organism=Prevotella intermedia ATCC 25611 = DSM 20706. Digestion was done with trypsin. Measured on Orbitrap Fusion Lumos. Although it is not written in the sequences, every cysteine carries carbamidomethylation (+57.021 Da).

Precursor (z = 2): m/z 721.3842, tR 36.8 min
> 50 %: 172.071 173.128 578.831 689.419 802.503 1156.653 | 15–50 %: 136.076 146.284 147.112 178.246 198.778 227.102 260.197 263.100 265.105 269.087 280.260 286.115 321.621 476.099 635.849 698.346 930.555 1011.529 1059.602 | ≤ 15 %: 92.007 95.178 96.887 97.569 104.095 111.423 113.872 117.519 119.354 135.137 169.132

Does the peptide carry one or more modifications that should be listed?
No reportable modification.

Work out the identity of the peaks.
147.112 [y_1+], 260.197 [y_2+], 689.419 [y_6+], 802.503 [y_7+], 930.555 [y_8+], 1059.602 [y_9+], 1156.653 [y_10+], 578.831 [y_10++], 635.849 [y_11++], 172.071 [b_2+], 286.115 [b_3+], 269.087 [b_3-NH3+], 227.102 [int. PE]

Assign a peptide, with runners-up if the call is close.
GNNPEQLTNTLIK 0.99

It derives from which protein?
Adhesin (CUC04_01100, A0A2G9IEB8), residues 599 to 611 (shared; other genes: 6).

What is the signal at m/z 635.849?
m/z 635.849 = y_11++; the last 11 residues (NPEQLTNTLIK), charge 2+.

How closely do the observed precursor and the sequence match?
Using the theoretical m/z of 721.3859, one obtains an error of -2.4 ppm.

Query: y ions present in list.
y1, y2, y6, y7, y8, y9, y10 and y11.